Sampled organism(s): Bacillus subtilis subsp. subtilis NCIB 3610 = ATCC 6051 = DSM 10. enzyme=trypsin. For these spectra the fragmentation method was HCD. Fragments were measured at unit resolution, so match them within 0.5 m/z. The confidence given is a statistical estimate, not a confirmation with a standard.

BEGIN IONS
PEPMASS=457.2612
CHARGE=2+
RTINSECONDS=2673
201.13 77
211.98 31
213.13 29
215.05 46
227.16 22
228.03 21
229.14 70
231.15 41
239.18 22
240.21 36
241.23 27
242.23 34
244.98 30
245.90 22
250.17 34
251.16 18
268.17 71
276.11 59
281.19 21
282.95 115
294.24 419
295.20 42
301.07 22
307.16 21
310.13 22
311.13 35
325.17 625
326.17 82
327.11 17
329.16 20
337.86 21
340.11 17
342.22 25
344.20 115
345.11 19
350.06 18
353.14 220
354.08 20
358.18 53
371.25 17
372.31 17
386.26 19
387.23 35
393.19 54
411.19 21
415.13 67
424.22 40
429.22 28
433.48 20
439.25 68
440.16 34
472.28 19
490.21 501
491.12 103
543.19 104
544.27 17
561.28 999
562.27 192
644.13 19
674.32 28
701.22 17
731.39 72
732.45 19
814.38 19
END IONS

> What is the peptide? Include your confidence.
[Gln->pyro-Glu]-QAGIAPVFK - almost certain, 99%

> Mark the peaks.
211.98	a3
276.11	y2-H2O
294.24	y2
325.17	a4
353.14	b4
354.08	b4 iso1
393.19	y3
424.22	b5
490.21	y4
491.12	y4 iso1
543.19	y5-H2O
561.28	y5
562.27	y5 iso1
674.32	y6
731.39	y7
732.45	y7 iso1

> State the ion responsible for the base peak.
The ion observed at m/z 561.28 is y5. It represents the last 5 residues (APVFK), charge 1+.

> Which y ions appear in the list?
y2, y3, y4, y5, y6 and y7.